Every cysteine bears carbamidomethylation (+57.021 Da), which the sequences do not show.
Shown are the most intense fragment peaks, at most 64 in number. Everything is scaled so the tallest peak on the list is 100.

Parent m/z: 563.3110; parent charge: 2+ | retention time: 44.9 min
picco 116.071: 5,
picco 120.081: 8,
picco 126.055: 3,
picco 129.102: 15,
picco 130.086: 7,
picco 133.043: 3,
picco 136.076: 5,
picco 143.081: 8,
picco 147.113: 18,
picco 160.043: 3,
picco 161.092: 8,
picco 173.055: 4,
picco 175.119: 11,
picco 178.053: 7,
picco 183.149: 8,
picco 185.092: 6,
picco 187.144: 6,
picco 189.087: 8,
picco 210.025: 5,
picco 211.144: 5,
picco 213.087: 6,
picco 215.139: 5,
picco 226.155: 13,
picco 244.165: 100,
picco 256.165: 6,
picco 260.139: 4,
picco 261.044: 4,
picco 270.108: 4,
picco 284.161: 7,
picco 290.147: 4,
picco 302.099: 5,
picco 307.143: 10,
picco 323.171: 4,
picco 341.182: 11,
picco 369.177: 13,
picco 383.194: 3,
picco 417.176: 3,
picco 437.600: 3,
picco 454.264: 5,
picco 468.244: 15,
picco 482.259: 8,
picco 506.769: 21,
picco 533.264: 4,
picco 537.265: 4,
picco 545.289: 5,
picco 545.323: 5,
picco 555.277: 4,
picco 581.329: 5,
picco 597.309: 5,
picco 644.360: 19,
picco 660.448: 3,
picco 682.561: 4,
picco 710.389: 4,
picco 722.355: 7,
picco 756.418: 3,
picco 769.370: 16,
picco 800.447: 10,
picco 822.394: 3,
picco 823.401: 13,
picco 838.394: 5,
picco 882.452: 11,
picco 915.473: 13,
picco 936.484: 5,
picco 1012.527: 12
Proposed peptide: IPDGVVSVDPK (0.99)
PTMs: none
Bond coverage: 8 of 10
Order not shown by the fragments: S7-D9
Explained peaks:
129.10  y1-18
130.09  y1-17
147.11  y1
173.06  DG internal
183.15  a2
185.09  PD-28 internal
211.14  b2
213.09  PD internal
226.16  y2-18
244.17  y2
256.17  GVV internal
270.11  PDG internal
341.18  y3-18
369.18  PDGV internal
383.19  b4
454.26  a5
468.24  PDGVV internal
482.26  b5
506.77  y10^2
545.29  y5
555.28  PDGVVS internal
581.33  b6
644.36  y6
800.45  y8
882.45  b9
915.47  y9
1012.53  y10

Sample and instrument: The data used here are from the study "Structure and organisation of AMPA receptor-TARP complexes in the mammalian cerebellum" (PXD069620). Source organism: Sus scrofa domesticus. Recorded for this sample: material: cerebellar synaptosome AMPA receptor complexes; treatment: GluA4 nanobody (Nb74) pull-down. The proteins had been digested by trypsin. The fragmentation method was HCD, and the measurements were made on Q Exactive Plus.